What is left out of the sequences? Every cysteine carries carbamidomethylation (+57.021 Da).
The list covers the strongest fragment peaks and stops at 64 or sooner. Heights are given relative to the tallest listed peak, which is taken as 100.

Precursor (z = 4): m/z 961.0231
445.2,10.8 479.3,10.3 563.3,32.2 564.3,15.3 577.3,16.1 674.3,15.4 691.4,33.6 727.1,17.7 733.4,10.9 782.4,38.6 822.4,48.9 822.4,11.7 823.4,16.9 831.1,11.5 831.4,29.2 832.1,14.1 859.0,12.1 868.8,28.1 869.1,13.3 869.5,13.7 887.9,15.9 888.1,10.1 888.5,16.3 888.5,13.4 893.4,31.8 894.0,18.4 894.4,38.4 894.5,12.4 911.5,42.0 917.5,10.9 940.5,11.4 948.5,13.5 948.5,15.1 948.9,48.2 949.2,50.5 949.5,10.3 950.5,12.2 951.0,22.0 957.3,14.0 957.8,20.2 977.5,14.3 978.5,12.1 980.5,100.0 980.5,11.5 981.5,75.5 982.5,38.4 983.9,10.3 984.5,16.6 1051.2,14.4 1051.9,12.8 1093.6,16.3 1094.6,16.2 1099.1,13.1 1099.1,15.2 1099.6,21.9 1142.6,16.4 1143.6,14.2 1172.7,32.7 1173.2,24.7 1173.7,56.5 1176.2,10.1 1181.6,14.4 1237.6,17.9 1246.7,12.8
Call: YPIFTFRWLAVHALAIPTVFFLGSISAMQFIQR (fairly confident, 90%)
Modified residues: none; Calculated monoisotopic mass: 3840.0742 Da; Mass error: -2.8 ppm; Backbone bonds with an ion: 12 of 32; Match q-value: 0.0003; Protein: Cytochrome b559 subunit beta (psbF, P05334); Protein positions: 9-41; Neutral mass: 3840.063 Da; Order taken from the database: Y1-A15, P17-V19, G23-S24, F30-R33
Peak labels: 563.3 is y4+, 691.4 is y5+, 822.4 is y6+, 893.4 is y7+, 980.5 is y8+, 1093.6 is y9+, 1237.6 is y11+, 894.4 is b15++, 951.0 is b16++, 1099.6 is b19++, 1172.7 is b20++, 782.4 is b20+++, 1246.7 is b21++, 674.3 is y5-NH3+, 564.3 is y4+ isotope

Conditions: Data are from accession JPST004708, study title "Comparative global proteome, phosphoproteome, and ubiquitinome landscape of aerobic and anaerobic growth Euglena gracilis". Organism(s): Euglena gracilis. The sample: strain: NIES-48; material: cells; treatment: anaerobic (sealed, dark, no shaking, 2 days); medium: nitrogen-free modified Cramer-Myers medium pH 3.5; extract: K-epsilon-GG ubiquitin remnant peptide enrichment; method: timsTOF HT, 60 min gradient, DDA. Enzyme used for proteolysis: trypsin. Fragments were measured at unit resolution, so match them within 0.5 m/z.